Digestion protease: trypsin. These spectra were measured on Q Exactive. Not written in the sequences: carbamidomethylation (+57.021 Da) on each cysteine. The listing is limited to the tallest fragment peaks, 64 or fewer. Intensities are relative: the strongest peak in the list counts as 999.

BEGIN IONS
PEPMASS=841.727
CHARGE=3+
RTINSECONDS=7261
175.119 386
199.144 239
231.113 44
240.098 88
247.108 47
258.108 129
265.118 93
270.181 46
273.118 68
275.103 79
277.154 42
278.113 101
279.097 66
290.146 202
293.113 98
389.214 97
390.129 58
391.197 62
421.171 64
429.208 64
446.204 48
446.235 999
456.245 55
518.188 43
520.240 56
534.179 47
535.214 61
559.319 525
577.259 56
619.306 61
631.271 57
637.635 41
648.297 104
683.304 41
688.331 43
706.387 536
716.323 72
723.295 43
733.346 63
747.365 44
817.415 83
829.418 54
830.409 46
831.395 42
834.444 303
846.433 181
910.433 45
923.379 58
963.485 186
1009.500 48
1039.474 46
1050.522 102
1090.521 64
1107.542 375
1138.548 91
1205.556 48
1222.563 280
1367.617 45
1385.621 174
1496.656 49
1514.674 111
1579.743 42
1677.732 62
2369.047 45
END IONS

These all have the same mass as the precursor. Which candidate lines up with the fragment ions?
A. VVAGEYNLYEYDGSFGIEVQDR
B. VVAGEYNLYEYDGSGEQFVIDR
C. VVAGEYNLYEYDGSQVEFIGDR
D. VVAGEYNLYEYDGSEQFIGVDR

Choose D, VVAGEYNLYEYDGSEQFIGVDR. Ion matches (b and y): 17 for A, 18 for B, 17 for C and 22 for D.

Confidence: 99%
Annotated peaks: 175.119 = y1, 199.144 = b2, 240.098 = EQ-H2O internal, 258.108 = EQ internal, 265.118 = EY-CO internal, 270.181 = b3, 273.118 = y2-NH3, 275.103 = EY-H2O internal, 277.154 = LY internal, 278.113 = YN internal, 279.097 = YD internal, 290.146 = y2, 293.113 = EY internal, 389.214 = y3, 391.197 = YNL internal, 421.171 = AGEY internal, 429.208 = y4-NH3, 446.235 = y4, 456.245 = b5, 520.240 = EYNL internal, 559.319 = y5, 619.306 = b6, 706.387 = y6, 716.323 = b7-NH3, 733.346 = b7, 817.415 = y7-NH3, 834.444 = y7, 846.433 = b8, 963.485 = y8, 1009.500 = b9, 1050.522 = y9, 1090.521 = y10-NH3, 1107.542 = y10, 1138.548 = b10, 1222.563 = y11, 1367.617 = y12-H2O, 1385.621 = y12, 1496.656 = y13-H2O, 1514.674 = y13, 1677.732 = y14